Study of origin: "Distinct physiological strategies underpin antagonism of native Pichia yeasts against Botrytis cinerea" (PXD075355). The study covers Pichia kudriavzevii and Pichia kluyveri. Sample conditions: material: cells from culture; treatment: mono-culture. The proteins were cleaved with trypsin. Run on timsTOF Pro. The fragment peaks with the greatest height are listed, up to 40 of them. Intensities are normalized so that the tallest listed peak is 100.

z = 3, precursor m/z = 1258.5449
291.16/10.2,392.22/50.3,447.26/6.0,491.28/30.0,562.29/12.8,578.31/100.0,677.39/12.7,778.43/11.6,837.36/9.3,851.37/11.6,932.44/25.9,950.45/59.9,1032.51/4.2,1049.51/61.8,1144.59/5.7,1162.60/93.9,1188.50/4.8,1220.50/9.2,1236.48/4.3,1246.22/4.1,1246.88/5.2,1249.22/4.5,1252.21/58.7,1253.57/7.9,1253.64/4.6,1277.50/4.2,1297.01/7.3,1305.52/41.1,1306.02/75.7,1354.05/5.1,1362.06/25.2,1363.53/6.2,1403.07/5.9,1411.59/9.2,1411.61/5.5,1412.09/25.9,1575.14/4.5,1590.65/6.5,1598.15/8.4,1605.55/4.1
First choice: VAYDDSSVVIGDC[Carbamidomethyl]VYENGSYNGNGQDGC[Carbamidomethyl]TVSVTSGK
Probability: 0.50
Other candidates: VAYDDSSVIVGDC[Carbamidomethyl]VYENGSYNGNGQDGC[Carbamidomethyl]TVSVTSGK (prob. 0.10); something else (prob. 0.40)
Two adjacent residues could be the other way round.
Assignments (first sequence): 291.16 y3; 392.22 y4; 491.28 y5; 578.31 y6; 677.39 y7; 778.43 y8; 837.36 b8; 1049.51 b10; 1188.50 y23-NH3^2; 1354.05 y26-H2O^2